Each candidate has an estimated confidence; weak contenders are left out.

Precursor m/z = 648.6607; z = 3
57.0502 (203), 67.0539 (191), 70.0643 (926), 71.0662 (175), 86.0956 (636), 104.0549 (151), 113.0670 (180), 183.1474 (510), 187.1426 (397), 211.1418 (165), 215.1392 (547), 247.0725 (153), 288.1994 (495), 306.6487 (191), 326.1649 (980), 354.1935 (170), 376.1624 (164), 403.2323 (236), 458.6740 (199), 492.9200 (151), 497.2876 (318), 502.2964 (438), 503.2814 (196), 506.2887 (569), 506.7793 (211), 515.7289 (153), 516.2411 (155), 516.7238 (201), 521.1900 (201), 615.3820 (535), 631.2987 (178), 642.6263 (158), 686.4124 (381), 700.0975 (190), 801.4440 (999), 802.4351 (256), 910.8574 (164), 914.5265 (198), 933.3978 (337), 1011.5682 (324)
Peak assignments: y2 +LR at 288.20; y3 +D at 403.23; y4 +V at 502.30; y5 +L at 615.38; y6 +A at 686.41; y7 +D at 801.44; y8 +I at 914.53; y9 +P at 1011.57; y9^2 at 506.29; b2 +TL at 215.14; b9 at 933.40; y9-18^2 at 497.29; a2 at 187.14; PI-28 internal at 183.15; PI internal at 211.14; MD internal at 247.07; imm. P at 70.06; imm. L/I at 86.10; imm. M at 104.05; imm. P+i at 71.07
Best match: TLAENTGMDPIDALVDLR (prob. 0.99)
Intensity explained: 65%
Bond coverage: 9 of 17
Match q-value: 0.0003
Residues whose order the peaks leave open: T1-L2, A3-D9, L17-R18

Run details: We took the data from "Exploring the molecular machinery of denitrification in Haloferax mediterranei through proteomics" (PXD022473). Taxonomy: Haloferax mediterranei ATCC 33500. The study characterises the membrane proteome of the haloarchaeon Haloferax mediterranei grown anaerobically with nitrate (denitrifying conditions). Membranes were solubilised with Triton X-100 into micelles, which were enriched for denitrification enzymes by two anion-exchange chromatography steps, and the crude extract and eluates were analysed by LC-MS/MS. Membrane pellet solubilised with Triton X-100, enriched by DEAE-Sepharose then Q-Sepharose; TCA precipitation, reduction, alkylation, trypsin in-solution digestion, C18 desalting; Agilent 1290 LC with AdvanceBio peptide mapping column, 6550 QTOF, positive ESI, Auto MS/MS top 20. Conditions of this sample: strain: R-4 (ATCC 33500); material: membrane fraction (detergent micelles); genotype: wild type; treatment: anaerobic with 50 mM nitrate (denitrifying); time: 6 days anaerobic incubation; medium: 20% salt water with 0.5% yeast extract; extract: Triton X-100 solubilised membrane proteins; method: reversed-phase peptide LC, positive ESI QTOF, Auto MS/MS. Cleaved with trypsin. The data were collected using CID fragmentation.